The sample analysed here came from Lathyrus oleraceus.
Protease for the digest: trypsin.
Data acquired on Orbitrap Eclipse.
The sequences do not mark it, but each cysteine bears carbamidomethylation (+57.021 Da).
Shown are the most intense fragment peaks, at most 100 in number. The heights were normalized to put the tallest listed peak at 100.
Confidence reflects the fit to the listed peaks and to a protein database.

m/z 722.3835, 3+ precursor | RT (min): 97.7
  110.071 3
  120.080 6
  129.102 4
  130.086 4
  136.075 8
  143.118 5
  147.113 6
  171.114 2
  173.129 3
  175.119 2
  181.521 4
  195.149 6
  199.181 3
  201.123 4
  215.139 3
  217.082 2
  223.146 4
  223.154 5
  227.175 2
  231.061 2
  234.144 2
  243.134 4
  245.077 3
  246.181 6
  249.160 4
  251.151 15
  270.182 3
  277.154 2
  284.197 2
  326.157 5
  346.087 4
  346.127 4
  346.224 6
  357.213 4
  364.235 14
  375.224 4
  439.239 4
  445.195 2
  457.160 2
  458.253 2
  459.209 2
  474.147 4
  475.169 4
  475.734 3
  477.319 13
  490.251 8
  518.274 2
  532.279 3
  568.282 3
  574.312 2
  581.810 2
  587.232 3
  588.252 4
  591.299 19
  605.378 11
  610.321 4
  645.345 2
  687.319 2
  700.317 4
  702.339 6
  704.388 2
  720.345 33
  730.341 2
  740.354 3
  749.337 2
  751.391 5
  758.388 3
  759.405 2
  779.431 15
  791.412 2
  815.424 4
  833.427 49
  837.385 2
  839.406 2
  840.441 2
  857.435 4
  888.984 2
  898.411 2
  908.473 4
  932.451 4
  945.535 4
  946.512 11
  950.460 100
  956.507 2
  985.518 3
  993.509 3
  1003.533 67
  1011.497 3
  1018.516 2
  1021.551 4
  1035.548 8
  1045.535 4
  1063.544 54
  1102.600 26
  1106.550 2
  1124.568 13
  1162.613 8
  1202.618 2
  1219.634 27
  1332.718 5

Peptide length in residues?
19 residues in total.

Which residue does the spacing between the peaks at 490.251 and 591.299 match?
Gap: 101.048 | Match: threonine (T) | Residue mass: 101.048

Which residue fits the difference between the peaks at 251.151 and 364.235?
Difference 113.084, in line with leucine or isoleucine (L/I) (residue mass 113.084).

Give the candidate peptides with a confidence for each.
{"HLILQDDDIVGILETDEVK": 0.99}

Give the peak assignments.
147.113 y1
246.181 y2
375.224 y3
490.251 y4
591.299 y5
720.345 y6
833.427 y7
946.512 y8
1003.533 y9
1102.600 y10
251.151 b2
364.235 b3
477.319 b4
605.378 b5
950.460 b8
475.734 b8++
1063.544 b9
532.279 b9++
1162.613 b10
581.810 b10++
1219.634 b11
610.321 b11++
1332.718 b12
129.102 y1-H2O
130.086 y1-NH3
357.213 y3-H2O
702.339 y6-H2O
985.518 y9-H2O
346.224 b3-H2O
932.451 b8-H2O
1045.535 b9-H2O
1202.618 b11-NH3
223.154 a2
1035.548 a9
143.118 int(GI-CO)
171.114 int(GI)
199.181 int(LI-CO)
215.139 int(LE-CO)
217.082 int(TD)
227.175 int(LI)
231.061 int(DD)
243.134 int(LE)
245.077 int(DE)
270.182 int(IVG)
284.197 int(GIL)
346.087 int(DDD)
346.127 int(ETD)
445.195 int(TDEV)
459.209 int(LETD)
474.147 int(QDDD)
475.169 int(ETDE)
110.071 imm H

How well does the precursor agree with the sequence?
Since the calculated m/z is 722.3827, the error works out to +1.1 ppm.

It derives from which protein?
20 kDa chaperonin, chloroplastic (KIW84_040675, A0A9D4X7V9, Pisum sativum), residues 140 to 158.